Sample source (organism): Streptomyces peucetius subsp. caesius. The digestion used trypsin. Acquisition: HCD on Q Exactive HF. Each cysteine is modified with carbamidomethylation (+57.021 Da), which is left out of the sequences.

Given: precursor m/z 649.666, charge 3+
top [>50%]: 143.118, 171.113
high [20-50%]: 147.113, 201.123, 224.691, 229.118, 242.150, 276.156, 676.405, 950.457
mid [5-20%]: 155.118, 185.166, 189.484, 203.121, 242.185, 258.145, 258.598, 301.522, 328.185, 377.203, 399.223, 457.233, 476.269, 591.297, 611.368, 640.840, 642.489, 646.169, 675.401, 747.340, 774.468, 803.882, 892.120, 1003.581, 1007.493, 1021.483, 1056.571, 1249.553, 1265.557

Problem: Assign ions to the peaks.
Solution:
ion	m/z
a2	143.12
b2	171.11
b3	242.15
int LD	229.12
int TV	201.12
y2	276.16
y1	147.11
y8	950.46
y11	1265.56
y2-18	258.15
y14^2+	803.88
y9	1021.48
int AVLD	399.22
int VLD	328.19
y13^2+	747.34
y4	476.27
y5	591.30

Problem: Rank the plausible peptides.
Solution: AVAVLDLDEAACKDTVEK
How sure: 85%
Next best: AVAVIDLDEAACKDTVEK, probability 15%
The sequence fits with Ile and with Leu.

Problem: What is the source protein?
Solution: 3-oxoacyl-ACP reductase FabG (fabG, A0ABY6I1U7), residues 32 to 49.